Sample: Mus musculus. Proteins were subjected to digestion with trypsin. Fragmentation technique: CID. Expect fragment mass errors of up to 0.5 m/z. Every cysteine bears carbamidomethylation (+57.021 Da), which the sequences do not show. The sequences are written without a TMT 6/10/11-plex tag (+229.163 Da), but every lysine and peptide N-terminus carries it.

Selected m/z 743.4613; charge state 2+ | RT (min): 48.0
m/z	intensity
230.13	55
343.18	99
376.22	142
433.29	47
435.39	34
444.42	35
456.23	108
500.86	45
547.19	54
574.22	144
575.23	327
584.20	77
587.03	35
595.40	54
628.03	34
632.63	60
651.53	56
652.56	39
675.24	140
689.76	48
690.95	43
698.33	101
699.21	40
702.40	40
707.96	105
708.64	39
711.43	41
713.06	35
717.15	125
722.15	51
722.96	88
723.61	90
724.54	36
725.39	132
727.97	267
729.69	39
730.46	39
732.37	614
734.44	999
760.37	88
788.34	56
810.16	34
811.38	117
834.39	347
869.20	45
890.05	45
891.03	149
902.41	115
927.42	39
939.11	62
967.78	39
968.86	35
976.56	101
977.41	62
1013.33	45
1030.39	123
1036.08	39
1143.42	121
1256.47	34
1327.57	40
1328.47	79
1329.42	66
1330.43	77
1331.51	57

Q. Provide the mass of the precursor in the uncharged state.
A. Using (m/z − 1.00728) × 2, the mass is 1484.908 Da.

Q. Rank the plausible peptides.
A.
* LIQNIQNGK, firm, 99%

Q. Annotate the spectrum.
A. 376.22 is y1, 433.29 is y2, 547.19 is y3, 675.24 is y4, 788.34 is y5, 902.41 is y6, 1030.39 is y7, 1143.42 is y8, 343.18 is b1, 456.23 is b2, 584.20 is b3, 698.33 is b4, 811.38 is b5, 734.44 is precursor-H2O++, 699.21 is b4 isotope